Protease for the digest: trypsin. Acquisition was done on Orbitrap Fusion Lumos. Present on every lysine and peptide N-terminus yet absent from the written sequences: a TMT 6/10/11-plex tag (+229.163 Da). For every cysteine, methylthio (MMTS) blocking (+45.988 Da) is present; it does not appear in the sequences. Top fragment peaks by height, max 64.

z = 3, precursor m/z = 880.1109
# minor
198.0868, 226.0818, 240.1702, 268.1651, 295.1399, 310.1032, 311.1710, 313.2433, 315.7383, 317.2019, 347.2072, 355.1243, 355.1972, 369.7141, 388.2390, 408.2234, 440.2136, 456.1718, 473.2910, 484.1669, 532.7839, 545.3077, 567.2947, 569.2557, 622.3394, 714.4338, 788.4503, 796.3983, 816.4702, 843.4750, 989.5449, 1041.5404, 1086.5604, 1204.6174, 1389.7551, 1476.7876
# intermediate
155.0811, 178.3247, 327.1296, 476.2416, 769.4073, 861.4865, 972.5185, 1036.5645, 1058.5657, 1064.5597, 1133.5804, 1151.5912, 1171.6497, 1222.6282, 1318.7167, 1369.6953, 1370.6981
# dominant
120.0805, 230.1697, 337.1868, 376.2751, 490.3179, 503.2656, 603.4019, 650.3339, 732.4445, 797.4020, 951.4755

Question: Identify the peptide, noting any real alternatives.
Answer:
#1 SADFFPGLSAFLS[+79.9663]QEEINK: 0.99

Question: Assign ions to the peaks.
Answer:
mz,ion
376.2751,y1+
490.3179,y2+
603.4019,y3+
732.4445,y4+
861.4865,y5+
989.5449,y6+
317.2019,b1+
388.2390,b2+
503.2656,b3+
650.3339,b4+
797.4020,b5+
951.4755,b7+
1064.5597,b8+
1151.5912,b9+
1222.6282,b10+
1369.6953,b11+
473.2910,y2-NH3+
714.4338,y4-H2O+
843.4750,y5-H2O+
972.5185,y6-NH3+
1058.5657,y7-H3PO4+
1171.6497,y8-H3PO4+
1318.7167,y9-H3PO4+
1389.7551,y10-H3PO4+
1476.7876,y11-H3PO4+
1133.5804,b9-H2O+
1204.6174,b10-H2O+
622.3394,a4+
769.4073,a5+
1036.5645,a8+
155.0811,internal PG
268.1651,internal PGL
355.1972,internal PGLS
120.0805,F immonium
230.1697,tag ion
1370.6981,b11+ isotope